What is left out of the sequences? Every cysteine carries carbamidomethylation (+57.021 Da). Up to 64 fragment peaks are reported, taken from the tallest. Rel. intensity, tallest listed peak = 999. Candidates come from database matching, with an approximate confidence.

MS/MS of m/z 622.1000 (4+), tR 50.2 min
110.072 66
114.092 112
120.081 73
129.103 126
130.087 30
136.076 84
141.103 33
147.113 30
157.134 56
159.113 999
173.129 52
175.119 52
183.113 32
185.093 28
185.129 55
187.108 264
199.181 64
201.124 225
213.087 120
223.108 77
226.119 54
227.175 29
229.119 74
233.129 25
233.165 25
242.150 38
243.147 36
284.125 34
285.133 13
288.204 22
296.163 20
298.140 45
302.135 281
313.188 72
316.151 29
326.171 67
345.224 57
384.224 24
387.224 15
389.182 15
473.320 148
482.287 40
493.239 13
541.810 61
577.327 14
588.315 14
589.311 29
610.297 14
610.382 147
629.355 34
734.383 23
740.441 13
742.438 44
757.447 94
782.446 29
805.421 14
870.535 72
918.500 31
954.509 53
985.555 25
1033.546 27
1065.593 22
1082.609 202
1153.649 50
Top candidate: SVDLSYNKLQALAPDLFHGLRK (probable, 90%)
Elemental formula: C113H181N31O32
Error: +8.8 ppm
Explained intensity: 80%
Backbone bonds with an ion: 10 of 21
Protein match: Leucine-rich repeat transmembrane neuronal protein 1 (LRRTM1, Q86UE6)
Taxon: Homo sapiens
Precursor neutral mass: 2484.371 Da
Residues whose order the peaks leave open: S1-V2, L4-L12, G19-R21
Annotated peaks:
110.072 66 H immonium
114.092 112 ?
120.081 73 F immonium
129.103 126 y(1)-H2O
130.087 30 y(1)-NH3
136.076 84 Y immonium
141.103 33 ?
147.113 30 y(1)
157.134 56 internal AL-CO
159.113 999 a(2)
173.129 52 internal LS-CO
175.119 52 ?
183.113 32 internal LS-H2O
185.093 28 internal PD-CO
185.129 55 internal AL
187.108 264 b(2)
199.181 64 ?
201.124 225 internal LS
213.087 120 internal PD
223.108 77 ?
226.119 54 ?
227.175 29 ?
229.119 74 internal DL
233.129 25 ?
233.165 25 ?
242.150 38 internal LQ
243.147 36 internal NK
284.125 34 b(3)-H2O
285.133 13 internal FH
288.204 22 ?
296.163 20 ?
298.140 45 internal DLS-H2O
302.135 281 b(3)
313.188 72 internal LQA
316.151 29 internal DLS
326.171 67 internal PDL
345.224 57 ?
384.224 24 internal QALA
387.224 15 ?
389.182 15 ?
473.320 148 y(4)
482.287 40 ?
493.239 13 internal SYNK
541.810 61 y(9)^2+
577.327 14 y(10)^2+
588.315 14 ?
589.311 29 ?
610.297 14 internal PDLFH
610.382 147 y(5)
629.355 34 ?
734.383 23 ?
740.441 13 ?
742.438 44 ?
757.447 94 y(6)
782.446 29 ?
805.421 14 ?
870.535 72 y(7)
918.500 31 ?
954.509 53 ?
985.555 25 y(8)
1033.546 27 ?
1065.593 22 y(9)-NH3
1082.609 202 y(9)
1153.649 50 y(10)

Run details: Sample: Homo sapiens. Proteolytic enzyme: trypsin. Fragmentation = HCD.